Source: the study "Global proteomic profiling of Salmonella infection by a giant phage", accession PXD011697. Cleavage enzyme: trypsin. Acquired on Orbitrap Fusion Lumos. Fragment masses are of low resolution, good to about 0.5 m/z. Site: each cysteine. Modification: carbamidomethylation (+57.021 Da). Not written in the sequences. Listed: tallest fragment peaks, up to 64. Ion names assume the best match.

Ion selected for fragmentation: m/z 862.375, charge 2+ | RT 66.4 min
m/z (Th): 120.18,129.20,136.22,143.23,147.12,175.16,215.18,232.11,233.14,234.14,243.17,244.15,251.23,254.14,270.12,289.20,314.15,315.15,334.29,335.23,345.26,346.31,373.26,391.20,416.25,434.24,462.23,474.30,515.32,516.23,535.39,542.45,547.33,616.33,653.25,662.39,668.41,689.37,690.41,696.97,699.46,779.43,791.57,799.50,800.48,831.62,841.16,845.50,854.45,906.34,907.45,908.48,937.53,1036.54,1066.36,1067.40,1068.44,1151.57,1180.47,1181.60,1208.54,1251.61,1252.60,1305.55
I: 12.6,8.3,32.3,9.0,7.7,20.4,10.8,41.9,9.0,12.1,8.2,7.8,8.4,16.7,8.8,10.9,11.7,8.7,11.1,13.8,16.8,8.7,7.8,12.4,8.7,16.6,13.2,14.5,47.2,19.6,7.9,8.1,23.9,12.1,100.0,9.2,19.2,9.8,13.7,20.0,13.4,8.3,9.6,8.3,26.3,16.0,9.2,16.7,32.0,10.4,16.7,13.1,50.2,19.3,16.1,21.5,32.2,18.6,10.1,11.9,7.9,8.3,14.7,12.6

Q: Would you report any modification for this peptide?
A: No, there is none to report.

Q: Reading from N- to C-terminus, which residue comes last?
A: Arginine, i.e. R.

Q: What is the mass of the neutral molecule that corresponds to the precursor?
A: 1722.735 Da, the result of (m/z minus 1.00728) times 2.

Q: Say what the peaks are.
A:
  175.16 y1 +R
  335.23 y2 +C
  434.24 y3 +V
  547.33 y4 +I
  662.39 y5 +D
  906.34 y7 +DE
  1066.36 y8 +C
  690.41 y11^2+ +EAL
  232.11 b2 +AC
  345.26 b3 +I
  474.30 b4 +E
  416.25 y3-18

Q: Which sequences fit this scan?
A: ACIEALCDEDIVCR (0.99)

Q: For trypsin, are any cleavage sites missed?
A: No, none.

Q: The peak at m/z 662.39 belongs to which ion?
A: The m/z 662.39 peak is y5, meaning the last 5 residues (DIVCR), charge 1+.